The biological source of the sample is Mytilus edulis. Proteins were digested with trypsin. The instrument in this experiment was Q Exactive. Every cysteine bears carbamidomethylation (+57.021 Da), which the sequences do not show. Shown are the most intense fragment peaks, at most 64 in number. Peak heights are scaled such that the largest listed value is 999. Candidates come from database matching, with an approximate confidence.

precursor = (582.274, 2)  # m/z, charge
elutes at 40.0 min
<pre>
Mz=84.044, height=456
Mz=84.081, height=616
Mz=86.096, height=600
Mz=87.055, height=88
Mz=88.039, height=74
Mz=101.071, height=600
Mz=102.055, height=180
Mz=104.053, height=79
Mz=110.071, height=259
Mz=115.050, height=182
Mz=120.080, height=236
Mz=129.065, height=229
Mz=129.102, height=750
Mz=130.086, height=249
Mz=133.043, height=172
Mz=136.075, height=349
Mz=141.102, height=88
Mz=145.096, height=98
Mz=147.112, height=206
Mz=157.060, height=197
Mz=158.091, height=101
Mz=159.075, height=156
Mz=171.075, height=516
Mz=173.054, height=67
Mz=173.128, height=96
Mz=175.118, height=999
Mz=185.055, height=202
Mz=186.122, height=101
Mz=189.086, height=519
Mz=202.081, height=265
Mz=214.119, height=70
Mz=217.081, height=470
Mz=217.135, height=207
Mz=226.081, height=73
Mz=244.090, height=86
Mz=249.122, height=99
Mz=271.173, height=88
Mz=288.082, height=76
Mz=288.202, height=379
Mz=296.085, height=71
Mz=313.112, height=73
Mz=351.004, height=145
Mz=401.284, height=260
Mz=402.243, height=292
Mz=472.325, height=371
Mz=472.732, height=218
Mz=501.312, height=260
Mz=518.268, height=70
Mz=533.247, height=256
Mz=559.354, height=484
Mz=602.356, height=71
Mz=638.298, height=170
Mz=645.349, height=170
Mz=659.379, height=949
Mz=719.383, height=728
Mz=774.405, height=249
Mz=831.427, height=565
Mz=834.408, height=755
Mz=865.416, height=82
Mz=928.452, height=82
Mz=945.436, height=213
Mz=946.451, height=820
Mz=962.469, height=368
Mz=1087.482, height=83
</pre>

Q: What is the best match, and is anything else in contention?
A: {"SNQDCSALIR": "90%"}

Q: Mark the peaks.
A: imm. Q-NH3 84.04, imm. L/I 86.10, imm. N 87.06, imm. D 88.04, imm. Q 101.07, imm. C(cam) 133.04, y1-NH3 158.09, y1 175.12, b2-NH3 185.06, b2 202.08, y2-NH3 271.17, y2 288.20, b3-NH3 313.11, y3 401.28, y4 472.33, y8-H2O(2+) 472.73, y5 559.35, y6 719.38, y7 834.41, y8-NH3 945.44, y8 962.47

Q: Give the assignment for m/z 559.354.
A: For m/z 559.354, the assignment is y5: the last 5 residues (SALIR), charge 1+.

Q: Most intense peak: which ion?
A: The ion y1 gives the peak at m/z 175.118; it corresponds to the last residue (R), charge 1+.

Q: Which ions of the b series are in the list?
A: b2.

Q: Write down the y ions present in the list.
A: y1, y2, y3, y4, y5, y6, y7 and y8.